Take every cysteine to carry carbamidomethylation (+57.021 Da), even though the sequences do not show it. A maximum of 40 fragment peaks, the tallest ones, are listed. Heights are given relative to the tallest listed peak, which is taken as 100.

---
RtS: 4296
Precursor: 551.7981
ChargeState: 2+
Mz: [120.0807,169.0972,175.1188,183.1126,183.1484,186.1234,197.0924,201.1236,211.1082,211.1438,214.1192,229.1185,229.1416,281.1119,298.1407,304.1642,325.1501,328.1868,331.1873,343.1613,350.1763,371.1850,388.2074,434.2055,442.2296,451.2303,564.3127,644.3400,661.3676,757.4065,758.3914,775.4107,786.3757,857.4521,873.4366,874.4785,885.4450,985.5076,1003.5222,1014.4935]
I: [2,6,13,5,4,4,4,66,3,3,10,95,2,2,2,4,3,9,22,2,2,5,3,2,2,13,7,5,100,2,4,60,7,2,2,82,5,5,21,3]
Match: VEVNPLFER, very high, 99%
Modifications: none
Elemental formula: C50H79N13O15
Explained intensity: 92%
Source protein: 60S ribosomal protein L7a (RvY_14449-1, A0A1D1VT25)
Position in protein: 31-39
Taxon: Ramazzottius varieornatus
Measured neutral mass: 1101.582 Da
Residues the ladder does not order: none
Peak annotations: 175.1188 [y1], 304.1642 [y2], 451.2303 [y3], 564.3127 [y4], 661.3676 [y5], 331.1873 [y5^2+], 775.4107 [y6], 388.2074 [y6^2+], 874.4785 [y7], 1003.5222 [y8], 229.1185 [b2], 328.1868 [b3], 442.2296 [b4], 434.2055 [y3-17], 644.3400 [y5-17], 757.4065 [y6-18], 857.4521 [y7-17], 985.5076 [y8-18], 211.1082 [b2-18], 201.1236 [a2], 183.1484 [internal PL-28], 186.1234 [internal VN-28], 211.1438 [internal PL], 214.1192 [internal VN], 325.1501 [internal EVN-18], 343.1613 [internal EVN], 120.0807 [imm(F)]

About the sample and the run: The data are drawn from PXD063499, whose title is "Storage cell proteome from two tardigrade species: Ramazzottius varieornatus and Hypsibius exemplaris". Species in the dataset: Ramazzottius varieornatus and Hypsibius exemplaris. Proteolysis was carried out with trypsin. Spectra from Orbitrap Exploris 480, fragmentation method HCD.